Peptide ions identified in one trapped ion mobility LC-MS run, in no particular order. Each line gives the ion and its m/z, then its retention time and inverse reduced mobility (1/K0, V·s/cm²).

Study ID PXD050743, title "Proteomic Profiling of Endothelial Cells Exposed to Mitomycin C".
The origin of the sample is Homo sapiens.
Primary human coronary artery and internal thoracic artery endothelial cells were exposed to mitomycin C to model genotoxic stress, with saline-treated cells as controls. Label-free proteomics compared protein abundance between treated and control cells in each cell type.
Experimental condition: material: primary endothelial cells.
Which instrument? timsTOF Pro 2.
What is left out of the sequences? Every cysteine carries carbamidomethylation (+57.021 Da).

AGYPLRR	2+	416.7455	8.3	0.768
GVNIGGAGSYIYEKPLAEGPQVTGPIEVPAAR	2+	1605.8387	49.2	1.497
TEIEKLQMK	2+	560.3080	14.6	0.900
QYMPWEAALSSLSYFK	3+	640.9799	62.4	0.920
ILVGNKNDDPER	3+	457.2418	10.0	0.756
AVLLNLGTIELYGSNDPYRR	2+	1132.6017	53.5	1.308
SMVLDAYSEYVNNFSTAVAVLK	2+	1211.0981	61.4	1.321
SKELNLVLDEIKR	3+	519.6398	33.3	0.812
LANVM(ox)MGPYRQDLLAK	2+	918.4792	32.3	1.163
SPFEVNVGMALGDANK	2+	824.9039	45.4	1.050
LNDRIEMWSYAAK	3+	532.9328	31.7	0.806
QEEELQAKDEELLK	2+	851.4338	20.2	1.114
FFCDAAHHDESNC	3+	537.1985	11.4	0.771
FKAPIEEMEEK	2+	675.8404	22.6	0.953
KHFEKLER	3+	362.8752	5.9	0.720
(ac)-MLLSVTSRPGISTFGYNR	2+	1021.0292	56.1	1.221
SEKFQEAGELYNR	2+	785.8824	16.3	1.011
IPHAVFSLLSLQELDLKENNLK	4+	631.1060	56.4	0.896